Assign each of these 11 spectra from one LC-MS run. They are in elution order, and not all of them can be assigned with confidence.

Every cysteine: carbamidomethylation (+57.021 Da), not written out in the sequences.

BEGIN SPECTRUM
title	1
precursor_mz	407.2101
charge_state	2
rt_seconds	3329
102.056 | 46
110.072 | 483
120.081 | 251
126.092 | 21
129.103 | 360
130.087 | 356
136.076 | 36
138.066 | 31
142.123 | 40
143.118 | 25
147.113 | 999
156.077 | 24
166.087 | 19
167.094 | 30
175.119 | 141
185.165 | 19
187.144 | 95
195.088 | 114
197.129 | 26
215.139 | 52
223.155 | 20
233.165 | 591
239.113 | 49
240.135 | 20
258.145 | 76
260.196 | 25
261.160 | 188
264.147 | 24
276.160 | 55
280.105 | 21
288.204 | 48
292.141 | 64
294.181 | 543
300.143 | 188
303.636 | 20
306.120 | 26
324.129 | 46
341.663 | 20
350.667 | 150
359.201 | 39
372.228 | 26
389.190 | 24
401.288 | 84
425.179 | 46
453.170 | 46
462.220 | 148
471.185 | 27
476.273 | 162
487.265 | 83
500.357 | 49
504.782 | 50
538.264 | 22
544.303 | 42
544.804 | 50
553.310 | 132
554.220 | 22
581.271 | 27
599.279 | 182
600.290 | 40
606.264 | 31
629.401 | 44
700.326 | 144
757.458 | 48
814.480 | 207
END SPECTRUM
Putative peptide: ITHGEEK [99%]
Cleavages seen: 5 of 6
Measured neutral mass: 812.406 Da
Annotated peaks: Imm-E (102.06), Imm-H (110.07), y1-18 (129.10), y1-17 (130.09), y1 (147.11), internal HG-28 (167.09), a2 (187.14), internal HG (195.09), b2-18 (197.13), b2 (215.14), internal TH (239.11), y2-18 (258.15), y5^2 (300.14), internal HGE-18 (306.12), internal HGE (324.13), y6-18^2 (341.66), y6^2 (350.67), internal THGE (425.18), internal HGEE (453.17), y4 (462.22), b5 (538.26), y5-18 (581.27), y5 (599.28), y6 (700.33)

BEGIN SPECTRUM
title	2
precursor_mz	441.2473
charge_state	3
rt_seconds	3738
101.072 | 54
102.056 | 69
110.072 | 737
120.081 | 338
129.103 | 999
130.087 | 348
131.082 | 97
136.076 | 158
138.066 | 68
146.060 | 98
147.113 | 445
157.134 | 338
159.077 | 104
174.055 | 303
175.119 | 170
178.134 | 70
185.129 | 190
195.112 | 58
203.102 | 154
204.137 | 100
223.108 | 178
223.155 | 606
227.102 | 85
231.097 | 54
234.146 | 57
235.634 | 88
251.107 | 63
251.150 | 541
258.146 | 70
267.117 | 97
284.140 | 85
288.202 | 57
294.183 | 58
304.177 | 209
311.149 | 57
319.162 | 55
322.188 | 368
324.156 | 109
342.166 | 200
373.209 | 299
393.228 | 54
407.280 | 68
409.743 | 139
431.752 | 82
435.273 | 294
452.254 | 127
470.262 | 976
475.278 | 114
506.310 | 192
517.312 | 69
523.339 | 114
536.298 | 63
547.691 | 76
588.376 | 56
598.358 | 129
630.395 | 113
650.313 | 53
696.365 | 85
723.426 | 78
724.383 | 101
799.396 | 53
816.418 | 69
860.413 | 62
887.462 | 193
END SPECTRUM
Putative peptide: HIAIAW(+31.99)KPPEK [90%]
Cleavages seen: 8 of 10
Measured neutral mass: 1320.720 Da
Annotated peaks: Imm-E (102.06), Imm-H (110.07), y1-18 (129.10), y1-17 (130.09), y1 (147.11), internal IA-28 (157.13), internal IA (185.13), internal PP (195.11), a2 (223.16), internal PE (227.10), y4^2 (235.63), b2 (251.15), y2-18 (258.15), b3-18 (304.18), b3 (322.19), internal PPE (324.16), y3 (373.21), a4 (407.28), b4 (435.27), y4-18 (452.25), y4 (470.26), b5 (506.31), y9^2 (536.30), y5 (598.36), b6 (724.38), y6-17 (799.40), y6 (816.42), y7 (887.46)

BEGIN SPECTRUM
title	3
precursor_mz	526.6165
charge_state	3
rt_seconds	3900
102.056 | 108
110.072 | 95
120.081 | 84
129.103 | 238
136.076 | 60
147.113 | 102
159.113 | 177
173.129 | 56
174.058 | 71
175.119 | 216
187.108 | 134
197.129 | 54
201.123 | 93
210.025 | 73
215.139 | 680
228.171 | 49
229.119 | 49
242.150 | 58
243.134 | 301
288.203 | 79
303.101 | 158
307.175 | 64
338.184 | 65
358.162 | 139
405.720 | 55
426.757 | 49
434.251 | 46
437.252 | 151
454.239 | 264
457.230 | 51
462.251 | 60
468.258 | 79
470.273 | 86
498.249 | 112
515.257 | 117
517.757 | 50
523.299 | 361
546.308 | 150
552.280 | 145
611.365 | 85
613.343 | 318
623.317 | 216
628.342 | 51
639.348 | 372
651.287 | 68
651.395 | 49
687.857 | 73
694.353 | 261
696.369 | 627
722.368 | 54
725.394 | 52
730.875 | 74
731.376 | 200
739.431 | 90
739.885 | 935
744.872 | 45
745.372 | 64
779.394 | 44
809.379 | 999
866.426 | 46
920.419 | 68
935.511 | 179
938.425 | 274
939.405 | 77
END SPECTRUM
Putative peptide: VSNWRPPQPINNR [99%]
Cleavages seen: 7 of 12
Measured neutral mass: 1576.828 Da
Annotated peaks: a2 (159.11), y1 (175.12), b2 (187.11), y5^2 (307.18), internal NWR (457.23), y8^2 (468.26), y9^2 (546.31), y5 (613.34), y10^2 (639.35), y11-17^2 (687.86), y11^2 (696.37), b6-18 (722.37), y12-18^2 (730.88), y12-17^2 (731.38), y12^2 (739.89), y8 (935.51)

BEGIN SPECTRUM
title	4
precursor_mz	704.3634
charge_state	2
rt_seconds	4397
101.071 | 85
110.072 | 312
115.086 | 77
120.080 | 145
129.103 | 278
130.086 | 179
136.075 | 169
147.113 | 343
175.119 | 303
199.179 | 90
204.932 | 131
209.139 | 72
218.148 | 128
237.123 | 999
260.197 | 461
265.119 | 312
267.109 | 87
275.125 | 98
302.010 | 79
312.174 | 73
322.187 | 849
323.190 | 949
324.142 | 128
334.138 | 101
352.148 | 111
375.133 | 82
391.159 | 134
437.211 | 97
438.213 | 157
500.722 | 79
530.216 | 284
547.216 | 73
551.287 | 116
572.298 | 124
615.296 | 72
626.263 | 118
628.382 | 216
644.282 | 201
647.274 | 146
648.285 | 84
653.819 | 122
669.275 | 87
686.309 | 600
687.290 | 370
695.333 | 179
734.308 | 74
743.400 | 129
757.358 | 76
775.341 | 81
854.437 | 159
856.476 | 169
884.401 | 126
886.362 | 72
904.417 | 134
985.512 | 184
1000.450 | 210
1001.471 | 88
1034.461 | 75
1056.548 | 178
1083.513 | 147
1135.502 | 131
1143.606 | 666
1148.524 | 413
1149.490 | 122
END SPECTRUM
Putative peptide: TYSAELDRPDIK [99%]
Cleavages seen: 8 of 11
Measured neutral mass: 1406.712 Da
Annotated peaks: y1-18 (129.10), y1-17 (130.09), Imm-Y (136.08), y1 (147.11), a2 (237.12), y2 (260.20), b2 (265.12), b3-18 (334.14), b3 (352.15), y10^2 (572.30), y5 (628.38), y6 (743.40), y7 (856.48), y8 (985.51), y9 (1056.55), y10 (1143.61), b10 (1148.52)

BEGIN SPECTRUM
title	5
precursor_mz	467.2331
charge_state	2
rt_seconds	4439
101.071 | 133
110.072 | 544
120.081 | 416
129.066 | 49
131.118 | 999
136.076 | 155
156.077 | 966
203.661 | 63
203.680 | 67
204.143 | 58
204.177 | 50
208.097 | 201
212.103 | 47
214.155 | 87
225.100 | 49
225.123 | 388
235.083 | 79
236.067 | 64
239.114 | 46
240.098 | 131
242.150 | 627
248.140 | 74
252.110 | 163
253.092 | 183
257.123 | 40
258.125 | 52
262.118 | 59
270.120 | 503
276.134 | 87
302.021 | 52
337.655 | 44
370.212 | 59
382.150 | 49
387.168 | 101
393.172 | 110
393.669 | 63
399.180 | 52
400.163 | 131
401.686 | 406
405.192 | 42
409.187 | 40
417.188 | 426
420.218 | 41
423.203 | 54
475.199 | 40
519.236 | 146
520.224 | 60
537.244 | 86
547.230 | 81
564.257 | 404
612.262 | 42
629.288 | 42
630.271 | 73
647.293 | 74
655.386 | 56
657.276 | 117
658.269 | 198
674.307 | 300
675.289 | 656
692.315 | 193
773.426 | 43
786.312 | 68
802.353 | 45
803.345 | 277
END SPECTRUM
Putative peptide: LQQFFNH [99%]
Cleavages seen: 5 of 6
Measured neutral mass: 932.452 Da
Annotated peaks: Imm-Q (101.07), Imm-H (110.07), Imm-F (120.08), y1 (156.08), a2 (214.16), b2-17 (225.12), b2 (242.15), internal QF-28 (248.14), y2-18 (252.11), y2-17 (253.09), internal QQ (257.12), internal FN (262.12), y2 (270.12), internal QF (276.13), b3 (370.21), y3-18 (399.18), y3-17 (400.16), internal FFN (409.19), y3 (417.19), internal QFF (423.20), internal QFFN (537.24), y4-17 (547.23), y4 (564.26), y5-17 (675.29), y5 (692.32), y6-17 (803.35)

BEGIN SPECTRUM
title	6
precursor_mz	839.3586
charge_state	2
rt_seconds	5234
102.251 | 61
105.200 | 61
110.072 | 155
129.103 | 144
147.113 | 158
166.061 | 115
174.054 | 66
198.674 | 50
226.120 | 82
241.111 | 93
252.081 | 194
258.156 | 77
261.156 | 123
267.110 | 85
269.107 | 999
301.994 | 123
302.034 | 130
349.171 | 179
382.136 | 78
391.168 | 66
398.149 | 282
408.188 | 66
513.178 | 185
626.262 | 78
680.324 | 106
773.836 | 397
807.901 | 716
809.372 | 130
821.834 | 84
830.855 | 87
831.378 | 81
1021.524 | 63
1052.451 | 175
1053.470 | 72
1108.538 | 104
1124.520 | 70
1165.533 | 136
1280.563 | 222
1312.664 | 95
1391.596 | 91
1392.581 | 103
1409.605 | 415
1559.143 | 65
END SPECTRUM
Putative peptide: MHEDINEEW(+31.99)ISDK [85%]
Cleavages seen: 9 of 12
Measured neutral mass: 1676.703 Da
Annotated peaks: Imm-H (110.07), y1-18 (129.10), y1 (147.11), a2 (241.11), internal HE (267.11), b2 (269.11), y3 (349.17), internal HED (382.14), b3 (398.15), b4 (513.18), b5 (626.26), y5 (680.32), y12^2 (773.84), y6 (809.37), y8 (1052.45), y9 (1165.53), y10 (1280.56), y11-18 (1391.60), y11-17 (1392.58), y11 (1409.61)

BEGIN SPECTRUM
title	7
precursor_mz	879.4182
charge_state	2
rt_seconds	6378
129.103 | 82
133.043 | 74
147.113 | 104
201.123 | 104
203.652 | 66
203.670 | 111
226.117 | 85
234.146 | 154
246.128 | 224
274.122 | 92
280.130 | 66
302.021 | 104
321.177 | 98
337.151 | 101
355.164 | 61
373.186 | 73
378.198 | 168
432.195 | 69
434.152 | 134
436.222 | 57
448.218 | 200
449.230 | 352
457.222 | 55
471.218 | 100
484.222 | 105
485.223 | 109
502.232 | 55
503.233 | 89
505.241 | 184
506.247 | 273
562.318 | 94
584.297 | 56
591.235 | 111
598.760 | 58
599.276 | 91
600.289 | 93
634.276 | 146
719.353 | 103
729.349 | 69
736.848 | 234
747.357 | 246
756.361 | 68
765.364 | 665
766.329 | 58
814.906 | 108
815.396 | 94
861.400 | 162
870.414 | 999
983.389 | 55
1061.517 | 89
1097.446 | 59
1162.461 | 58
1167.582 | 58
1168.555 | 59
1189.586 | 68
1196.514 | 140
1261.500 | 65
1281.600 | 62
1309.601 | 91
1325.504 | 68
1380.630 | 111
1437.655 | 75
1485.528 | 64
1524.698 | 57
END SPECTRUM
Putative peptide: no confident match
Measured neutral mass: 1756.822 Da

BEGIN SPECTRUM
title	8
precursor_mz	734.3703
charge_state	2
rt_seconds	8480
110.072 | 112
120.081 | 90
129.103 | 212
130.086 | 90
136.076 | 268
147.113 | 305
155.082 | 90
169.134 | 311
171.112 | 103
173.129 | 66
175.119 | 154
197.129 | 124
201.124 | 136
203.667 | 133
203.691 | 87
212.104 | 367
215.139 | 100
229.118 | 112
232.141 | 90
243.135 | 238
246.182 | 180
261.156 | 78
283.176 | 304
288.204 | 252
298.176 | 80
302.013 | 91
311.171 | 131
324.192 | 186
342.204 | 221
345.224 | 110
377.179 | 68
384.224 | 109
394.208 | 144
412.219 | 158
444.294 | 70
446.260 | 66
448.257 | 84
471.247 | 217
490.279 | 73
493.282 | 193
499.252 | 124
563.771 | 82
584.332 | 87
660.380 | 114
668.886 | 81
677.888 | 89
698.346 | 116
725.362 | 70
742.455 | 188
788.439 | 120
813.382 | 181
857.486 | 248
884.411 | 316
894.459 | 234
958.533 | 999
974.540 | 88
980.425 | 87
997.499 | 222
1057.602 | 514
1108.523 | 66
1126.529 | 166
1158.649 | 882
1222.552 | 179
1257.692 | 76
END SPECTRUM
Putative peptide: (+27.99)-LTVELADHDAEVK [65%]; else LT(+27.99)VELADHDAEVK [15%]
The doubt is over which residue is modified.
Measured neutral mass: 1466.726 Da
Annotated peaks for the leading candidate: Imm-H (110.07), y1-18 (129.10), y1-17 (130.09), y1 (147.11), a2 (215.14), b2 (243.14), y2 (246.18), b3-18 (324.19), b3 (342.20), y4 (446.26), b4 (471.25), y9^2 (499.25), y10^2 (563.77), b5 (584.33), y6 (698.35), prec-18^2 (725.36), y7 (813.38), y8 (884.41), y9 (997.50), y10-18 (1108.52), y10 (1126.53), b11 (1222.55)

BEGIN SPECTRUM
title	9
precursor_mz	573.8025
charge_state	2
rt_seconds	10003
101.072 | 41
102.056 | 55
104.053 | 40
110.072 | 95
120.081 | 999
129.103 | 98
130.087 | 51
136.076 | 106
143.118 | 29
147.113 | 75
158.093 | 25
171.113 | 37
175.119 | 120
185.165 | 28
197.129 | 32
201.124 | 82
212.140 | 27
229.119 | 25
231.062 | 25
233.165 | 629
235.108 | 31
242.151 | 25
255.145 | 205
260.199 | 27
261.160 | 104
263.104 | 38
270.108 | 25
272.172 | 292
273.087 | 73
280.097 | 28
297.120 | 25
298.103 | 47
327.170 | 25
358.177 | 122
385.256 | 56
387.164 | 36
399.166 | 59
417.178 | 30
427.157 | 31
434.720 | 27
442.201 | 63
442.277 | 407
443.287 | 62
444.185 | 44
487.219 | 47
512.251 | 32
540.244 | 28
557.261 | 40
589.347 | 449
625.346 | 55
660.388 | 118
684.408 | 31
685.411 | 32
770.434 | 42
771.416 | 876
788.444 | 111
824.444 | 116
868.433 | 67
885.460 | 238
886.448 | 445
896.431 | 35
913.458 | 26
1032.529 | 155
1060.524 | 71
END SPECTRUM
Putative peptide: LFDQ(-17.03)AFGLPR [60%]
Measured neutral mass: 1145.590 Da
Annotated peaks: Imm-F (120.08), internal GL-28 (143.12), y1-17 (158.09), internal GL (171.11), y1 (175.12), a2 (233.17), internal FD-28 (235.11), y2-17 (255.15), b2 (261.16), internal FD (263.10), y2 (272.17), internal DQ(-17.03)A (298.10), b3-18 (358.18), y3 (385.26), internal Q(-17.03)AFG (387.16), y8-18^2 (434.72), y4 (442.28), b4 (487.22), b5-18 (540.24), y5 (589.35), y6 (660.39), y7 (771.42), y8-18 (868.43), y8 (886.45)

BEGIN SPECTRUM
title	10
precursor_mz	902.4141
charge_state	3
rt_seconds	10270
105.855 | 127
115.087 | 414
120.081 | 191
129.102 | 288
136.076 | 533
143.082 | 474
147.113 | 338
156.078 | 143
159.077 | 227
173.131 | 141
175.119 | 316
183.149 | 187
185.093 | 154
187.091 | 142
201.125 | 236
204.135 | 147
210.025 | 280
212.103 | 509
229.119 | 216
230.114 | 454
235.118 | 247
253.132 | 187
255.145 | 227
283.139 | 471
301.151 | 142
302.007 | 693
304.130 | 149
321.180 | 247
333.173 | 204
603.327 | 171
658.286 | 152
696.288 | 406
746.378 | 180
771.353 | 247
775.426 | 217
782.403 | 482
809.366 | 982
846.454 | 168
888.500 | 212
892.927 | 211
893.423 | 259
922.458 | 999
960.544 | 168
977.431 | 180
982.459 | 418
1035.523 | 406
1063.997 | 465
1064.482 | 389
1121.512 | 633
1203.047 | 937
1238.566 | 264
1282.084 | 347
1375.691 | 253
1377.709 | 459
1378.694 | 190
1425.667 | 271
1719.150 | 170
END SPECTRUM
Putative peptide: AASAYDYGSSHGLTDSSLLLD(-18.01)DYSSK [40%]; else AASAYDYGSSHGLTDSSLLLDD(-18.01)YSSK [40%]
The doubt is over which residue is modified.
Measured neutral mass: 2704.220 Da
Annotated peaks for the leading candidate: a2 (115.09), y1-18 (129.10), Imm-Y (136.08), b2 (143.08), y1 (147.11), internal AS (159.08), internal SL-28 (173.13), internal SL (201.13), b3-18 (212.10), b3 (230.11), b4-18 (283.14), b4 (301.15), y3 (321.18), y6 (696.29), y7 (809.37), y8 (922.46), y19^2 (982.46), y9 (1035.52), y20^2 (1064.00), y21^2 (1121.51), y22^2 (1203.05), y23^2 (1238.57), y24^2 (1282.08), y13 (1425.67)

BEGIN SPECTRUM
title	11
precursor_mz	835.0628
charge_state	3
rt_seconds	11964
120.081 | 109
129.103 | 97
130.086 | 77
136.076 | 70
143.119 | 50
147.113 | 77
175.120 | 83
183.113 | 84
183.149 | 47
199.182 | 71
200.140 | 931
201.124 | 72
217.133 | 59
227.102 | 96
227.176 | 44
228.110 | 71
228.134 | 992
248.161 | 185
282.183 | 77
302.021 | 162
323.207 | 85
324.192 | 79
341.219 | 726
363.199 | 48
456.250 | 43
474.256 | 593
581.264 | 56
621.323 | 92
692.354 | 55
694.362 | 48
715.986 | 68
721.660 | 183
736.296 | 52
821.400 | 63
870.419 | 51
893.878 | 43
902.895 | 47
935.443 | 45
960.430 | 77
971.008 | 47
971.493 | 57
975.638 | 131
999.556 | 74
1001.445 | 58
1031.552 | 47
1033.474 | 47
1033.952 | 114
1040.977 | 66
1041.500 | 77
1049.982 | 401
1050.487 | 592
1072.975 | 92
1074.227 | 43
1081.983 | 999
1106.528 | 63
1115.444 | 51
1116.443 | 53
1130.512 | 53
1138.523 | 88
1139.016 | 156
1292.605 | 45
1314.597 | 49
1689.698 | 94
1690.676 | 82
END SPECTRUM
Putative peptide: NLIPFDQM(+15.99)TIEDLNEAFPETK with a sodium ion in place of a proton (+21.982 Da) (unlocalised) [80%]; else NLIP(+15.99)FDQMTIEDLNEAFPETK and a sodium ion in place of a proton (+21.982 Da), position not fixed by the fragments [10%]
The doubt is over which residue is modified.
Measured neutral mass: 2502.167 Da
Annotated peaks for the leading candidate: Imm-F (120.08), y1-18 (129.10), y1-17 (130.09), y1 (147.11), internal LI-28 (199.18), a2 (200.14), internal PE (227.10), internal LI (227.18), b2 (228.13), y2 (248.16), b3-18 (323.21), b3-17 (324.19), b3 (341.22), y4-18 (456.25), y4 (474.26), y5 (621.32), y18^3 (721.66), internal PFDQM(+15.99)T (736.30), y7 (821.40), y8 (935.44), y18-64^2 (1049.98), y18-64^2+i (1050.49), y18-18^2 (1072.98), y18^2 (1081.98), y19-64^2 (1106.53), y19^2 (1138.52), y19^2+i (1139.02)

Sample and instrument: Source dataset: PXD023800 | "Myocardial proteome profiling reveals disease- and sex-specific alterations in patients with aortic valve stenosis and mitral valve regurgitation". Species: Homo sapiens. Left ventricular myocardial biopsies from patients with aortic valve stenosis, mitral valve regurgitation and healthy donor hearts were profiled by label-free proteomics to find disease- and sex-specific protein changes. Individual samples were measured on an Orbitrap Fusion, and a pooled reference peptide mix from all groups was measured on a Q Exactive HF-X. Sample conditions: run type: pooled QC; method: Q Exactive HF-X, label-free data-dependent acquisition, unfractionated. Digestion of the proteins employed trypsin. Ion dissociation was performed by HCD.